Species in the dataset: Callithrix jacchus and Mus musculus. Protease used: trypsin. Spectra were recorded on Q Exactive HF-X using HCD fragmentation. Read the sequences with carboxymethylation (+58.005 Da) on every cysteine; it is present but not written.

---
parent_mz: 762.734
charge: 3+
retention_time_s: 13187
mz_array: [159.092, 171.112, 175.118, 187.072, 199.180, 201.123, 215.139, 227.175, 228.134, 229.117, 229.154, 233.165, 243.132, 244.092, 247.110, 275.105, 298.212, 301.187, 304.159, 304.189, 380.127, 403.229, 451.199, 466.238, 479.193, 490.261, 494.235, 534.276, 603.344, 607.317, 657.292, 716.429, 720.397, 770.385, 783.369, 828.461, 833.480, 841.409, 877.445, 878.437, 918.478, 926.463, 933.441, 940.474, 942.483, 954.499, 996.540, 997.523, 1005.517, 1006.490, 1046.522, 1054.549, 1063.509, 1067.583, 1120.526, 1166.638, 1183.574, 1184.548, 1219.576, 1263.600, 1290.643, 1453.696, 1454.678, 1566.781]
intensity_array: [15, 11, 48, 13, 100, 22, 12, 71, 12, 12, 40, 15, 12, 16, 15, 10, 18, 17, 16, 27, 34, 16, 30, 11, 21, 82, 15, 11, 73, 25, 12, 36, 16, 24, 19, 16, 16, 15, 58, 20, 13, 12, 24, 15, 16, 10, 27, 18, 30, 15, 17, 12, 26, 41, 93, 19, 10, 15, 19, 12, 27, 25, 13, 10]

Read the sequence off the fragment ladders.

For the precursor at m/z 762.734 in charge state 3+, the neutral mass is 2285.180 Da.

In the y series, reading runs from the C-terminus and begins at water plus a proton (19.018):
y1 175.118: +156.100 = R
y2 304.159: +129.041 = E
y3 403.229: +99.070 = V
y4 490.261: +87.032 = S
y5 603.344: +113.083 = L/I
y6 716.429: +113.085 = L/I
y7 877.445: +161.016 = C(+58.01)
y8 1006.490: +129.045 = E
y9 1063.509: +57.019 = G
y10 1120.526: +57.017 = G
y12 1290.643: +170.117 = a gap consistent with A + V, or G + L/I
y13 1453.696: +163.053 = Y
y14 1566.781: +113.085 = L/I
MH+ minus the last y ion: 719.41 = a stretch of undetermined residues

b ions, from the N-terminus, starting at a proton (1.007):
b2 227.175: +226.168 = a gap consistent with L/I + L/I
b3 298.212: +71.037 = A
b 720.397: +422.185 = a stretch of undetermined residues
b 833.480: +113.083 = L/I
b 996.540: +163.060 = Y
b 1067.583: +71.043 = A
b 1166.638: +99.055 = V

Partial sequence: (226.168 Da)A(422.185 Da)LYAVGGECLLSVER. L stands for leucine or isoleucine, which have the same mass.

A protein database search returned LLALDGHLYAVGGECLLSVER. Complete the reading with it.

LL weighs 226.168, for the gap of 226.168.
LDGH weighs 422.191, for the gap of 422.185.
Calculated mass 2285.173 Da; observed 2285.180 Da.

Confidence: confident
What each peak is: 171.112 = AV internal; 175.118 = y1; 187.072 = GE internal; 199.180 = a2; 201.123 = LS internal; 227.175 = b2; 228.134 = AVG internal; 229.117 = LD internal; 244.092 = GGE internal; 247.110 = CL-CO internal; 275.105 = CL internal; 298.212 = b3; 304.159 = y2; 403.229 = y3; 490.261 = y4; 603.344 = y5; 716.429 = y6; 720.397 = b7; 833.480 = b8; 877.445 = y7; 942.483 = b18 2+; 996.540 = b9; 1006.490 = y8; 1063.509 = y9; 1067.583 = b10; 1120.526 = y10; 1166.638 = b11; 1290.643 = y12; 1453.696 = y13; 1566.781 = y14